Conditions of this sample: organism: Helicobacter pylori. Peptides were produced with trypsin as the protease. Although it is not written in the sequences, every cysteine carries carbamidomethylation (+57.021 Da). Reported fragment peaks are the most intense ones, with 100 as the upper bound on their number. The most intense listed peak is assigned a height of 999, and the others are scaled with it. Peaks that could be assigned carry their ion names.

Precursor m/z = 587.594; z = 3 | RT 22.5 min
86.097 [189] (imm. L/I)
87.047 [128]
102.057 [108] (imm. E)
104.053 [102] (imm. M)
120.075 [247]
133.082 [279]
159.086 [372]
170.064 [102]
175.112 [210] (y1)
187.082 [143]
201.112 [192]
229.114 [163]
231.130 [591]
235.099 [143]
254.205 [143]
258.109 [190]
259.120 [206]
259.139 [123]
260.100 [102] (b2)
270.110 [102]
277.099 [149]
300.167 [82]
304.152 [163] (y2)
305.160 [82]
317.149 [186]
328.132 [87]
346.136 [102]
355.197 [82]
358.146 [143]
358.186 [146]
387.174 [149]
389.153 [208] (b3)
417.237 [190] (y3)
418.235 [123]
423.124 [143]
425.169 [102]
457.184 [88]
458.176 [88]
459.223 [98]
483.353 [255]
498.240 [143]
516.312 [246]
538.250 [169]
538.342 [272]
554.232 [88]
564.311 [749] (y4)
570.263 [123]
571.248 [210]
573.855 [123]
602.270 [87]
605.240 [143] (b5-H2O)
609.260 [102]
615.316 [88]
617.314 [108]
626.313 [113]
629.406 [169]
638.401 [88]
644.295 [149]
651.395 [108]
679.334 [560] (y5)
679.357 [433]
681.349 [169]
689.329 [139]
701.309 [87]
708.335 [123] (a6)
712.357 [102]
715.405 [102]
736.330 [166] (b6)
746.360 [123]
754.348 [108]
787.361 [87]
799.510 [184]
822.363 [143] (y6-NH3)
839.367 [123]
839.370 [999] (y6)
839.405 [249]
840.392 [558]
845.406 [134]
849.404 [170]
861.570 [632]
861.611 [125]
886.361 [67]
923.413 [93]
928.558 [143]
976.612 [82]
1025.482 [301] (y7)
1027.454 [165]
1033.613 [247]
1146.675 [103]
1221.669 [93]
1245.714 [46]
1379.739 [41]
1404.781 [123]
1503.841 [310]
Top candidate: MQEFSLWCDFIER (confidence 0.99)
Formula: C79H113N19O23S2
From protein: Transaldolase (tal, P56108)
Location: 1-13